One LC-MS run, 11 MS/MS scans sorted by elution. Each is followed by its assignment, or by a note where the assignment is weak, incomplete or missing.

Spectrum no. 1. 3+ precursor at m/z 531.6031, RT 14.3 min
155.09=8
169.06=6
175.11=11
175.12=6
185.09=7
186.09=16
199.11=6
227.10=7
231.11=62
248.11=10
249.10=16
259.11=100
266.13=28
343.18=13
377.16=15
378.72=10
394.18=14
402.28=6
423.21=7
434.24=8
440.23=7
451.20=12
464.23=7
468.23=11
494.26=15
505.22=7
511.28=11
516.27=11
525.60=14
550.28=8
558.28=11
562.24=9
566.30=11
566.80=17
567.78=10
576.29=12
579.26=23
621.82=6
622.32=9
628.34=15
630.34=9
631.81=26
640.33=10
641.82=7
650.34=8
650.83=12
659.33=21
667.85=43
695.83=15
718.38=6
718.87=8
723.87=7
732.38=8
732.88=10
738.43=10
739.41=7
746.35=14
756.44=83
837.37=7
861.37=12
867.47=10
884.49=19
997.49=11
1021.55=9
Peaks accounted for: {"402.28": "y3", "756.44": "y6", "378.72": "y6(2+)", "884.49": "y7", "1021.55": "y8", "511.28": "y8(2+)", "667.85": "y11(2+)", "259.11": "b2", "837.37": "b7", "738.43": "y6-H2O", "739.41": "y6-NH3", "867.47": "y7-NH3", "434.24": "y7-NH3(2+)", "566.30": "y9-H2O(2+)", "566.80": "y9-NH3(2+)", "630.34": "y10-H2O(2+)", "659.33": "y11-NH3(2+)", "231.11": "a2", "525.60": "prec-H2O(3+)", "169.06": "int(Q(-nh3)G)", "186.09": "int(GQ)", "199.11": "int(PE-CO)", "227.10": "int(PE)", "266.13": "int(QH)", "394.18": "int(QQH)", "451.20": "int(GQQH)"}
First choice: FQ(-nh3)GQQHQPEQVRK, 30%; FQGQQ(-nh3)HQPEQVRK, 10%

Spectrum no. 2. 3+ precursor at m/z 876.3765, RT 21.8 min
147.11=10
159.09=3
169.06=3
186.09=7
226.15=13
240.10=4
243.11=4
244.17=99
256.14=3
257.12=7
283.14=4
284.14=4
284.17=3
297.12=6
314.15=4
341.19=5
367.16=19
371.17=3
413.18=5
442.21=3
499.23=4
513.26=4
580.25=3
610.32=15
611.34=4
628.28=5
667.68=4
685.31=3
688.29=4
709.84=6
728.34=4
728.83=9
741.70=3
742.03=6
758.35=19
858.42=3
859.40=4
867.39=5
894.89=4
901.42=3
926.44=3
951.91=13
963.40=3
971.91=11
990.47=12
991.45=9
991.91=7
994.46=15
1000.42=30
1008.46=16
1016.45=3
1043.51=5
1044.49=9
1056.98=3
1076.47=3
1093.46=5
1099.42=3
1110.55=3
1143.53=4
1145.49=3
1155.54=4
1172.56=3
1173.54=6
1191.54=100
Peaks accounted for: {"147.11": "y1", "341.19": "y2", "901.42": "y7", "1016.45": "y8", "1145.49": "y9", "1000.42": "y17(2+)", "1093.46": "y18(2+)", "186.09": "b2", "314.15": "b3", "442.21": "b4", "628.28": "b5", "991.91": "y17-NH3(2+)", "169.06": "b2-NH3", "297.12": "b3-NH3", "159.09": "imm. W"}
First choice: GQQQWPGQGQEEEEDMSENVH(cam)K, 30%

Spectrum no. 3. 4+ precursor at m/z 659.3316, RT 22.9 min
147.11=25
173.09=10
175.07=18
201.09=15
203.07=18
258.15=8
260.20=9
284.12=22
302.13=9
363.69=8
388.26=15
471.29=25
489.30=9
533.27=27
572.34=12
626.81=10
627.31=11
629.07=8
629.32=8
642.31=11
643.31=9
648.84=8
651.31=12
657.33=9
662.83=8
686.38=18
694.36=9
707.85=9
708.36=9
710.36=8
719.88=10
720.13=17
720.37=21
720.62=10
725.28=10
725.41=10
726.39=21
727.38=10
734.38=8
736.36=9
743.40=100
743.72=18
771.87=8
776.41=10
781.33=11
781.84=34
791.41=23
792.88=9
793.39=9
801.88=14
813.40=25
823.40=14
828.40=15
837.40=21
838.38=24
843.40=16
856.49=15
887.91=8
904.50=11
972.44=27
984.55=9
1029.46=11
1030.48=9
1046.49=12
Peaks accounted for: none
First choice: no peptide assigned

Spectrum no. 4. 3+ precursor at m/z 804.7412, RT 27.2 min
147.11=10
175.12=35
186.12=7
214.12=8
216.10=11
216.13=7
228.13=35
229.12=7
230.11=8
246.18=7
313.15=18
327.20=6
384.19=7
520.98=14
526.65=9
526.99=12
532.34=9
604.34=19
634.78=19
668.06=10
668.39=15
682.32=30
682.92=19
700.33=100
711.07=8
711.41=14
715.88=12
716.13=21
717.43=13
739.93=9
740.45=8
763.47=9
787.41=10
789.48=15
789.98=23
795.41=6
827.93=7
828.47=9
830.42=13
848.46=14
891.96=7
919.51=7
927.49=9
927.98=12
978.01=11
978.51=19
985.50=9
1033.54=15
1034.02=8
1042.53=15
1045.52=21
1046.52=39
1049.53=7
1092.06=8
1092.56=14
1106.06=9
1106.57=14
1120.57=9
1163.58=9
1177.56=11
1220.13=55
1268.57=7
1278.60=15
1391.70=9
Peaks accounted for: {"147.11": "y1", "246.18": "y2", "827.93": "y14(2+)", "891.96": "y15(2+)", "927.49": "y16(2+)", "978.01": "y17(2+)", "1042.53": "y18(2+)", "1092.06": "y19(2+)", "229.12": "b2", "1034.02": "y18-NH3(2+)", "927.98": "y16(2+)+i", "978.51": "y17(2+)+i", "1092.56": "y19(2+)+i"}
First choice: IN(deam)VETAQQLQNQQDNRGNIVK picked at isotope +1, 45%

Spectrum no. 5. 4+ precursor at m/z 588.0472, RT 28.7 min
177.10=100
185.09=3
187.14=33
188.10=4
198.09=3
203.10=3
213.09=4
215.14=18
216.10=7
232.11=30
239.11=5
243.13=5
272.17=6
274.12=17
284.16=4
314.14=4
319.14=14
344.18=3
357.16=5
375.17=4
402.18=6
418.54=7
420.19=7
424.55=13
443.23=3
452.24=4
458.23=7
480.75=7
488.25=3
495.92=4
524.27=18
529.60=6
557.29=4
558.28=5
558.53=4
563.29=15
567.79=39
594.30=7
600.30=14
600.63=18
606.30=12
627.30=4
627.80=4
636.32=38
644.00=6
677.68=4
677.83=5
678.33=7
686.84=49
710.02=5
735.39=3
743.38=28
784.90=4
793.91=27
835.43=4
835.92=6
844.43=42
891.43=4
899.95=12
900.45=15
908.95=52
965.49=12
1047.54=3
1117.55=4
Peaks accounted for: {"272.17": "y2", "735.39": "y6", "452.24": "y8(2+)", "480.75": "y9(2+)", "1047.54": "y10", "524.27": "y10(2+)", "567.79": "y11(2+)", "636.32": "y12(2+)", "424.55": "y12(3+)", "686.84": "y13(2+)", "458.23": "y13(3+)", "743.38": "y14(2+)", "495.92": "y14(3+)", "793.91": "y15(2+)", "529.60": "y15(3+)", "844.43": "y16(2+)", "563.29": "y16(3+)", "908.95": "y17(2+)", "606.30": "y17(3+)", "965.49": "y18(2+)", "644.00": "y18(3+)", "677.68": "y19(3+)", "319.14": "b2", "420.19": "b3", "1117.55": "y11-NH3", "627.80": "y12-NH3(2+)", "677.83": "y13-H2O(2+)", "678.33": "y13-NH3(2+)", "784.90": "y15-H2O(2+)", "835.43": "y16-H2O(2+)", "835.92": "y16-NH3(2+)", "899.95": "y17-H2O(2+)", "402.18": "b3-H2O", "177.10": "a1", "185.09": "int(TT-H2O)", "187.14": "int(TL-CO)", "188.10": "int(NT-CO)", "198.09": "int(NT-H2O)", "203.10": "int(TT)", "215.14": "int(TL)", "216.10": "int(NT)", "239.11": "int(TH)", "243.13": "int(LE)", "344.18": "int(TLE)", "900.45": "y17-H2O(2+)+i"}
First choice: (cam)-FNTLETTLTHSSGPASYGRPR, 65%

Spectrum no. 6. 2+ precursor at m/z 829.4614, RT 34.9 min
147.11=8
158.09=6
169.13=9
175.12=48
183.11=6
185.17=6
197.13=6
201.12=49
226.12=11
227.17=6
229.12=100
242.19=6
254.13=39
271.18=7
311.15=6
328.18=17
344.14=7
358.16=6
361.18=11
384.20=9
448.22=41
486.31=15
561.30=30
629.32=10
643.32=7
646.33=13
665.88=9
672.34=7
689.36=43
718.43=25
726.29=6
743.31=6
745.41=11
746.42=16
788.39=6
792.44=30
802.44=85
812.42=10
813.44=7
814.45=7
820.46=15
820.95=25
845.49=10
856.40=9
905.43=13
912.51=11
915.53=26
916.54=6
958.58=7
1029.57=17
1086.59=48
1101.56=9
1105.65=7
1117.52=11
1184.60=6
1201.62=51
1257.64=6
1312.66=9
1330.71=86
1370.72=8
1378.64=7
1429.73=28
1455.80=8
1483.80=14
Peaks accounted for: {"175.12": "y1", "746.42": "y7", "845.49": "y8", "958.58": "y9", "1105.65": "y10", "665.88": "y12(2+)", "813.44": "b6", "912.51": "b7", "1257.64": "b11", "629.32": "b11(2+)", "1370.72": "b12", "1483.80": "b13", "158.09": "y1-NH3", "271.18": "y2-NH3", "311.15": "b2-NH3", "1455.80": "a13", "820.46": "prec-H2O(2+)", "820.95": "prec-NH3(2+)"}
First choice: (cam)-NRPQFLVGSNSLLR, 35%

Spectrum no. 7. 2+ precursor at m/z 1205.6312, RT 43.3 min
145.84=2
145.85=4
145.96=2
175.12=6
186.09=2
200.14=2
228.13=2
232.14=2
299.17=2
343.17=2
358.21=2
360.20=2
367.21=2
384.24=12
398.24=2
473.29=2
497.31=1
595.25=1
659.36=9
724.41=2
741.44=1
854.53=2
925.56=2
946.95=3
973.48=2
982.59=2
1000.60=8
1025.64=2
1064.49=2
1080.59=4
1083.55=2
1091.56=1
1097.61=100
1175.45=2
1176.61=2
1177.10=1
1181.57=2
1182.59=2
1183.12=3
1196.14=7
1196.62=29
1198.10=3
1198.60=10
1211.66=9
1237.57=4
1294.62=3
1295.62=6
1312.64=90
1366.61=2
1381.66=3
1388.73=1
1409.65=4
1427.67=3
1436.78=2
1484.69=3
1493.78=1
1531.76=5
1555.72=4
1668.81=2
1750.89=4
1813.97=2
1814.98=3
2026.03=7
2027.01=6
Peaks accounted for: {"175.12": "y1", "232.14": "y2", "360.20": "y3", "473.29": "y4", "659.36": "y5", "973.48": "y8", "1198.60": "y10", "1312.64": "y11", "1427.67": "y12", "1484.69": "y13", "1555.72": "y14", "1668.81": "y15", "2026.03": "y18", "1091.56": "y19(2+)", "228.13": "b2", "384.24": "b3", "741.44": "b6", "854.53": "b7", "925.56": "b8", "982.59": "b9", "1097.61": "b10", "1211.66": "b11", "1436.78": "b13", "1493.78": "b14", "1750.89": "b16", "343.17": "y3-NH3", "1181.57": "y10-NH3", "1294.62": "y11-H2O", "1295.62": "y11-NH3", "1409.65": "y12-H2O", "367.21": "b3-NH3", "724.41": "b6-NH3", "1080.59": "b10-NH3", "200.14": "a2", "1196.62": "prec-NH3(2+)", "186.09": "int(QG)", "299.17": "int(LQG)", "358.21": "int(PFL)"}
First choice: NLRPFLIAGN(deam)NPQGQEWLQGR picked at isotope +1, 90%

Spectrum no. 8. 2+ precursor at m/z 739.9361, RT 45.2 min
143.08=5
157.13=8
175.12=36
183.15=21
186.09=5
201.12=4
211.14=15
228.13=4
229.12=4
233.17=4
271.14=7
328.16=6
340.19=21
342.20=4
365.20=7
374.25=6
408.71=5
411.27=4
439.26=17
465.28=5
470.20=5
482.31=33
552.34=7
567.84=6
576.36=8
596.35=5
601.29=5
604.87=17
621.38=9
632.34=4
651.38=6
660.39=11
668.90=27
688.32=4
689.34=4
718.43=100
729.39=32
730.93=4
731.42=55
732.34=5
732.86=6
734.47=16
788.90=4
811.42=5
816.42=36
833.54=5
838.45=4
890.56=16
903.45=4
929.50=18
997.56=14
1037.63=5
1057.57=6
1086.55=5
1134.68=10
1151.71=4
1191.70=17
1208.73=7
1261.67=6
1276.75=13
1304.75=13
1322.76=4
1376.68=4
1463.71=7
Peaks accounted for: {"175.12": "y1", "482.31": "y4", "1151.71": "y10", "576.36": "y10(2+)", "1208.73": "y11", "604.87": "y11(2+)", "1322.76": "y12", "271.14": "b2", "328.16": "b3", "997.56": "b9", "1304.75": "b12", "465.28": "y4-NH3", "621.38": "y5-NH3", "734.47": "y6-NH3", "833.54": "y7-NH3", "890.56": "y8-NH3", "1037.63": "y9-NH3", "1134.68": "y10-NH3", "567.84": "y10-NH3(2+)", "1191.70": "y11-NH3", "596.35": "y11-NH3(2+)", "1276.75": "a12", "730.93": "prec-H2O(2+)", "731.42": "prec-NH3(2+)"}
First choice: (cam)-VNGPFGVIRPPLR, 35%

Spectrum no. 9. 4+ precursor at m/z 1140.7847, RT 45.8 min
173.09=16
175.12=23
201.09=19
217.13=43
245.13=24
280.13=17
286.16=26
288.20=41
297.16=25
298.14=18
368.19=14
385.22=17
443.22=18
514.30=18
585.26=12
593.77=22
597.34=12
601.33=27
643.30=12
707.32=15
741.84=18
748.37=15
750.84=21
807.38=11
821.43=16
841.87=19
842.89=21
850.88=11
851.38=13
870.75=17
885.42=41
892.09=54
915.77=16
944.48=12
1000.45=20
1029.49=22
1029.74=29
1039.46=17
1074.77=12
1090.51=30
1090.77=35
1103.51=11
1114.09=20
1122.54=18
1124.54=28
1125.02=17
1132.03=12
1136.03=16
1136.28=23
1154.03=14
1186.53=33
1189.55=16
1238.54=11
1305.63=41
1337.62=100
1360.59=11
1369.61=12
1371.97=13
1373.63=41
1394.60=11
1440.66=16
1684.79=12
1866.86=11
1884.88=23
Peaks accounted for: {"175.12": "y1", "288.20": "y2", "514.30": "y4", "601.33": "y5", "748.37": "y6", "885.42": "y7", "443.22": "y7(2+)", "1000.45": "y8", "1186.53": "y9", "593.77": "y9(2+)", "643.30": "y10(2+)", "1039.46": "y17(2+)", "1103.51": "y18(2+)", "1154.03": "y19(2+)", "1189.55": "y20(2+)", "1337.62": "y23(2+)", "892.09": "y23(3+)", "915.77": "y24(3+)", "1371.97": "y36(3+)", "201.09": "b2", "298.14": "b3", "807.38": "b14(2+)", "850.88": "b15(2+)", "1884.88": "b17", "821.43": "y7-CH4SO", "1122.54": "y9-CH4SO", "585.26": "y9-NH3(2+)", "280.13": "b3-H2O", "741.84": "b13-NH3(2+)", "841.87": "b15-H2O(2+)", "1866.86": "b17-H2O", "1305.63": "b24-H2O(2+)", "173.09": "a2", "1136.03": "prec-NH3(4+)", "217.13": "int(PF-CO)", "245.13": "int(PF)", "286.16": "int(VW)", "297.16": "int(PAQ)", "368.19": "int(APAQ)", "597.34": "int(PAQATK)", "851.38": "b15(2+)+i", "1136.28": "prec-NH3(4+)+i"}
First choice: EAPFPNAC(cam)HFSQINSLAPAQATKFEAGQMEVWDHM(ox)SPELR picked at isotope +2, 95%

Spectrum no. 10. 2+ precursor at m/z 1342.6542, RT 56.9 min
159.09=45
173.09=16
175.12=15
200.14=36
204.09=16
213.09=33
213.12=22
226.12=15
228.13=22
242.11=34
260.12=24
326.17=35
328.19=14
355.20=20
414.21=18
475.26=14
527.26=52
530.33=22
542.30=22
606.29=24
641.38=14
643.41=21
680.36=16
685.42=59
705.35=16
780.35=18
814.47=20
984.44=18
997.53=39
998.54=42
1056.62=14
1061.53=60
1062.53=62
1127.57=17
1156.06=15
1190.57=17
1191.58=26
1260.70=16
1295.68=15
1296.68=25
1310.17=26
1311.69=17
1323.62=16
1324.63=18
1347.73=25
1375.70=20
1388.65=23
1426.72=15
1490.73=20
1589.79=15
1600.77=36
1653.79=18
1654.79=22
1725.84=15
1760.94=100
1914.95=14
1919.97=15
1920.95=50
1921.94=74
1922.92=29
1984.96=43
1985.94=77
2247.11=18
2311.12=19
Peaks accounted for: {"606.29": "y5", "328.19": "b3", "475.26": "b4", "1295.68": "b11", "542.30": "y5-CH4SO", "1323.62": "y12-CH4SO", "159.09": "imm. W", "1296.68": "b11+i", "1324.63": "y12-CH4SO+i"}
First choice: VLDFVIGWHLDPTTFGDYPQSM(ox)K picked at isotope +2, 30%

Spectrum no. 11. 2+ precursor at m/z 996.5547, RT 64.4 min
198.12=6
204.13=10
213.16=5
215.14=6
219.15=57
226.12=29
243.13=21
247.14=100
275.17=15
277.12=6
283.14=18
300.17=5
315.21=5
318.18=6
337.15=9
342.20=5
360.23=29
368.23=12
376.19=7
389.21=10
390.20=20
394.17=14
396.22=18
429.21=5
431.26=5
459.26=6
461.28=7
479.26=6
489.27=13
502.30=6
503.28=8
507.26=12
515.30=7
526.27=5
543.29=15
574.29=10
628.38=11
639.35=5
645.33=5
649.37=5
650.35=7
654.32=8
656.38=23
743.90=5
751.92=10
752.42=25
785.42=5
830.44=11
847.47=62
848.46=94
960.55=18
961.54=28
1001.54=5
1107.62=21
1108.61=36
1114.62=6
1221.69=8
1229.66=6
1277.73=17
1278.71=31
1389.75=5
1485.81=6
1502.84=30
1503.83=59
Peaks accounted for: {"204.13": "y2", "275.17": "y3", "390.20": "y4", "503.28": "y5", "650.35": "y6", "848.46": "y8", "961.54": "y9", "1108.61": "y10", "1221.69": "y11", "1278.71": "y12", "1503.83": "y14", "752.42": "y14(2+)", "247.14": "b2", "360.23": "b3", "489.27": "b4", "830.44": "y8-H2O", "1389.75": "y13-NH3", "1485.81": "y14-H2O", "743.90": "y14-NH3(2+)", "219.15": "a2", "461.28": "a4", "198.12": "int(PQ-CO)", "213.16": "int(VI)", "215.14": "int(IE-CO)", "226.12": "int(PQ)", "243.13": "int(IE)", "283.14": "int(PQG)", "318.18": "int(GLF)", "342.20": "int(VIE)", "376.19": "int(FLN(deam))", "396.22": "int(PQGL)", "431.26": "int(GLFL)", "459.26": "int(FLPT)", "543.29": "int(PQGLF)", "574.29": "int(PTFLN(deam))", "645.33": "int(PTFLN(deam)A)", "656.38": "int(PQGLFL)"}
First choice: FVIEPQGLFLPTFLN(deam)AGK, 95%

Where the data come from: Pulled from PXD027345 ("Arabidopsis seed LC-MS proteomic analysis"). The specimen is from Arabidopsis thaliana. Conditions of this sample: strain: Columbia-0; material: germinating seeds; genotype: wild type; extract: total protein, chloroform/methanol precipitation, tryptic digest. Proteolysis was carried out with trypsin. Instrument: Q Exactive HF (fragmentation by HCD).